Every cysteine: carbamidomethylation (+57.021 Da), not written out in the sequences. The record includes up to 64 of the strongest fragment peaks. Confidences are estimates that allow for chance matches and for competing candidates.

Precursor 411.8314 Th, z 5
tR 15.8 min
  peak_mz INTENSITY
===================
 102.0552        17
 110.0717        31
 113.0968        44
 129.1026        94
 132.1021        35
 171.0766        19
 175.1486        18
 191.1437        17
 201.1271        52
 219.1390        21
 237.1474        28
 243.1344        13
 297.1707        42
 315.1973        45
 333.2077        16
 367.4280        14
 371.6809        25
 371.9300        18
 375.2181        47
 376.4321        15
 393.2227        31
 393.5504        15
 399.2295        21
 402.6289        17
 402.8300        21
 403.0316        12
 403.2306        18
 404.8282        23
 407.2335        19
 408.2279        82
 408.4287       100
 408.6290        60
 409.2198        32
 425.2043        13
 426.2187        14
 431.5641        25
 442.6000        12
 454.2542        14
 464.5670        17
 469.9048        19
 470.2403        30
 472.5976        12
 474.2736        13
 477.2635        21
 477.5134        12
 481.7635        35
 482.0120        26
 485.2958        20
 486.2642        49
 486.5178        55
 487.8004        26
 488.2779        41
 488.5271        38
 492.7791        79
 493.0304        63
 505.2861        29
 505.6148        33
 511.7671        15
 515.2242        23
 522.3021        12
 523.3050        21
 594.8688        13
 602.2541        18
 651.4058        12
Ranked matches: {"SGREGDKHTLSKKELKEL": 0.90}
Mods: none
Chemical formula: C87H151N27O30
Theoretical neutral mass: 2054.1120 Da
Error: +4.2 ppm
Explained intensity: 24%
Bond coverage: 5 of 17
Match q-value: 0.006
Order not shown by the fragments: S1-D6, T9-L10, S11-E17
Explained peaks: 132.1021 is y1 +L, 487.8004 is y8^2, 594.8688 is y10^2 +TL, 442.6000 is y11^3 +H, 485.2958 is y12^3 +K, 602.2541 is b6, 243.1344 is y2-H2O, 425.2043 is b8-H2O^2, 408.2279 is precursor-H2O^5, 408.4287 is precursor-NH3^5, 102.0552 is E immonium, 110.0717 is H immonium, 408.6290 is precursor-NH3^5 iso1

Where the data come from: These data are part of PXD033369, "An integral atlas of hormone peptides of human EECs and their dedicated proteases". The sample analysed here came from Homo sapiens. Human ileum-derived organoids with doxycycline-inducible NEUROG3 were differentiated into enteroendocrine cells to study prohormone processing. CRISPR-Cas9 knockouts of hormone-processing proteases (PCSK1, PCSK2, PCSK1/PCSK2, CPE, CPB1 and others) were compared with parental and wild-type sibling clones by peptidomics of intracellular lysates and stimulated secretomes, in technical triplicates. Sample conditions: genotype: wild type. Protease treatment was omitted before the peptides were measured. The mass spectrometer used for acquisition was Orbitrap Exploris 480.